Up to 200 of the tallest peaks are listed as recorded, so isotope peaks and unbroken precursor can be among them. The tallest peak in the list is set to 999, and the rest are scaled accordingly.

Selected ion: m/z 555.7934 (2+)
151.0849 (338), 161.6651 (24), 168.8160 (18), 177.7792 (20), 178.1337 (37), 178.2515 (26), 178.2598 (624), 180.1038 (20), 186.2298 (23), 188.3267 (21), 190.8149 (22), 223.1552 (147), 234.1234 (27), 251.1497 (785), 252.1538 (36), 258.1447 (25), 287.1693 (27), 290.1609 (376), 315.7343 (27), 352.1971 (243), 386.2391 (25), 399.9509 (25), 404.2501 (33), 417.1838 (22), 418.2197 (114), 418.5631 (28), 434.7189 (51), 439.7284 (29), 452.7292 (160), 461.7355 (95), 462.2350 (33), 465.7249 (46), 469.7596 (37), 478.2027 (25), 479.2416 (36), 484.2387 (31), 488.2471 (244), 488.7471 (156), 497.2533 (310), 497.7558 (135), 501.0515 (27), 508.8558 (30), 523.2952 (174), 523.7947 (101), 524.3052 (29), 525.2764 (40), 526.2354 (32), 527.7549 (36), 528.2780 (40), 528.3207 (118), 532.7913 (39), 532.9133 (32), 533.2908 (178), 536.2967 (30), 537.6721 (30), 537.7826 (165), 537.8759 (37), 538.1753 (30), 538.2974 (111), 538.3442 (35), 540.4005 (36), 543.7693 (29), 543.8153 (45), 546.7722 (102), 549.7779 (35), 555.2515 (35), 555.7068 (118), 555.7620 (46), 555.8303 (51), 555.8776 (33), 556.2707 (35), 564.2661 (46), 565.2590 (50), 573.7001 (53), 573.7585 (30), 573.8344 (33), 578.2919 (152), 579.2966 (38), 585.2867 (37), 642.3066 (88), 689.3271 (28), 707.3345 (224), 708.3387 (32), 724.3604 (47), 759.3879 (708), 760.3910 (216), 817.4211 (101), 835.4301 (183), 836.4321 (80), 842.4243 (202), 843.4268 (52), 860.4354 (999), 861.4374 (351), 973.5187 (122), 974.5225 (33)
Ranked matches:
1. HLTPEEKSAV | 99%
Precursor error: +0.5 ppm | Intensity explained: 62% | Protein match: Hemoglobin subunit beta (HBB, P68871) | Residues: 3-12 | Organism: Homo sapiens | Neutral mass: 1109.572 Da | Stretches of unproven order: P4-E5
Peak assignments: y8 at 860.44 | b2 at 251.15 | y7 at 759.39 | y8 iso1 at 861.44 | b9^2 at 497.25 | b9-H2O^2 at 488.25 | b3 at 352.20 | b6 at 707.33 | y7 iso1 at 760.39 | y8-H2O at 842.42 | b7 at 835.43 | y5 at 533.29 | b8-H2O^2 at 452.73 | b9-H2O^2 iso1 at 488.75 | b5 at 578.29 | a2 at 223.16 | b9^2 iso1 at 497.76 | y9 at 973.52 | b7^2 at 418.22 | b7-H2O at 817.42 | b8^2 at 461.74 | PEEKSA internal at 642.31 | b7 iso1 at 836.43 | y8-H2O iso1 at 843.43 | b5 iso1 at 579.30 | b2 iso1 at 252.15 | y4 at 404.25 | y9 iso1 at 974.52 | b8^2 iso1 at 462.24 | b6 iso1 at 708.34 | PEEK internal at 484.24 | b6-H2O at 689.33 | KSA internal at 287.17 | y3-H2O at 258.14 | y4-H2O at 386.24

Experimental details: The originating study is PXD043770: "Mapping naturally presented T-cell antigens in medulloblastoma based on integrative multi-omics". Sample species: Homo sapiens. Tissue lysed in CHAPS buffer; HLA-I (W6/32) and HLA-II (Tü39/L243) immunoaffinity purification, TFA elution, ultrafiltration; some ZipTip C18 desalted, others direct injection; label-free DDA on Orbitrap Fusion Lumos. Conditions of this sample: material: brain tumor tissue; clinical group: medulloblastoma; extract: HLA class I immunoprecipitation (W6/32). The analysis was done without digesting the sample with a protease. Acquisition details: instrument Orbitrap Fusion Lumos, fragmentation CID.